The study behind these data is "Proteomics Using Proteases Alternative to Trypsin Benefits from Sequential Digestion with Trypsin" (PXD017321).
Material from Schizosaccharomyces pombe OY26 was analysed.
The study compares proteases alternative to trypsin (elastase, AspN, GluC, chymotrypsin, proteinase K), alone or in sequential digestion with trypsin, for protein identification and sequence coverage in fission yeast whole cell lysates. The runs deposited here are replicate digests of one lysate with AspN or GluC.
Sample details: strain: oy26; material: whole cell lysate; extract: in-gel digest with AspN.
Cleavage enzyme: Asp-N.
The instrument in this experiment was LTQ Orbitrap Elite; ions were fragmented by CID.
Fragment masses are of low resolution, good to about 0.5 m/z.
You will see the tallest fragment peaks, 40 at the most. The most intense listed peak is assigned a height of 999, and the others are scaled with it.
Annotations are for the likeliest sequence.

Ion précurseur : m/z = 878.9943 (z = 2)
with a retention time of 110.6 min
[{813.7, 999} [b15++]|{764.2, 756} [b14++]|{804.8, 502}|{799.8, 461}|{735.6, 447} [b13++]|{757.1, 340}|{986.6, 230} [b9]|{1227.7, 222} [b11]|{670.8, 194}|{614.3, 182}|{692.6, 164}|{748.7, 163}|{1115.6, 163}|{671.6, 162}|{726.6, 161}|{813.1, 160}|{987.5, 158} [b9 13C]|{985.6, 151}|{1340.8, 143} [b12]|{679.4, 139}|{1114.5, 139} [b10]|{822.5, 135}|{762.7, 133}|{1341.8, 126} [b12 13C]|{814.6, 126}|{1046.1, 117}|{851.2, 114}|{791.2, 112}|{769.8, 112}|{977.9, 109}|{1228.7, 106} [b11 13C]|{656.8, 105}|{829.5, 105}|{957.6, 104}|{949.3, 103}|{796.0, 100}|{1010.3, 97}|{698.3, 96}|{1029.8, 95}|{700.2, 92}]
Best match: DKVSTRGIEQLLEGVL
Assignment confidence: almost certain
Elemental formula: C76H133N21O26
Share of listed intensity explained: 41%
Cleavages seen: 7 of 15
Protein's organism: Schizosaccharomyces pombe
Order taken from the database: D1-E9